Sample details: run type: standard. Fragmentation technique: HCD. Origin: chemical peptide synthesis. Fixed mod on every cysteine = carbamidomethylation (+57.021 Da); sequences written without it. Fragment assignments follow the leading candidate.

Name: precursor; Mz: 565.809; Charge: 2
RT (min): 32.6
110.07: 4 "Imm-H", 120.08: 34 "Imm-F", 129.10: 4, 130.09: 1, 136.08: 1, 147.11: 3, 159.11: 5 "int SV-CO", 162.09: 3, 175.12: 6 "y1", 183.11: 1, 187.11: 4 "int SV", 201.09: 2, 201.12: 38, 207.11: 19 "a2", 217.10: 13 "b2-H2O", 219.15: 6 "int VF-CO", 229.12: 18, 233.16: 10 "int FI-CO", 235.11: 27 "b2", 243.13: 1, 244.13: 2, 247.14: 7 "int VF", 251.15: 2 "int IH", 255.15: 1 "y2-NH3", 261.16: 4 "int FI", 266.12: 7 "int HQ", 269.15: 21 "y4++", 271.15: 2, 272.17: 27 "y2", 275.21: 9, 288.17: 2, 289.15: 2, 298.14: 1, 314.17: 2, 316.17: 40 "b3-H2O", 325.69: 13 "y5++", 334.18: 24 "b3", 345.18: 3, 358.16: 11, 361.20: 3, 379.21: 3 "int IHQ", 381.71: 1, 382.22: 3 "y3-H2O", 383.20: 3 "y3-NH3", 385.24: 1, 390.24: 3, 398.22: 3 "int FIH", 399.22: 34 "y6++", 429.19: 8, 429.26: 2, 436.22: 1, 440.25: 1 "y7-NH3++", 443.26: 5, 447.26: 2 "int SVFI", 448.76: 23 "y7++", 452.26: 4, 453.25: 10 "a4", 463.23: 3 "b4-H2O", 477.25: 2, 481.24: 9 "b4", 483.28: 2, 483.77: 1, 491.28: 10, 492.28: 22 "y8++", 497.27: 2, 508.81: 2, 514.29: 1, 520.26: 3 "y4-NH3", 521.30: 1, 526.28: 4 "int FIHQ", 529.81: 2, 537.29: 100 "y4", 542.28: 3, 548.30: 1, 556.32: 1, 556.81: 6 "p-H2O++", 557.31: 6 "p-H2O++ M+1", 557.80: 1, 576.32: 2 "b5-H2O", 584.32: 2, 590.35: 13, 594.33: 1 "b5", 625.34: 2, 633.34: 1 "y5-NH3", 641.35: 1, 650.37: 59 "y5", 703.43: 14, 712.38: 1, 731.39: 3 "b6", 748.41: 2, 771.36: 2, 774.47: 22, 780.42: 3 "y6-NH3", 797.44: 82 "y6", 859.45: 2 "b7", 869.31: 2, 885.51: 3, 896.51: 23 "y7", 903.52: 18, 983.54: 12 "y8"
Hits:
1. FSVFIHQPR (0.99)
Mods: none
Monoisotopic mass: 1129.6033 Da
Explained intensity: 74%
Cleavages seen: 8 of 8
Observed mass: 1129.603 Da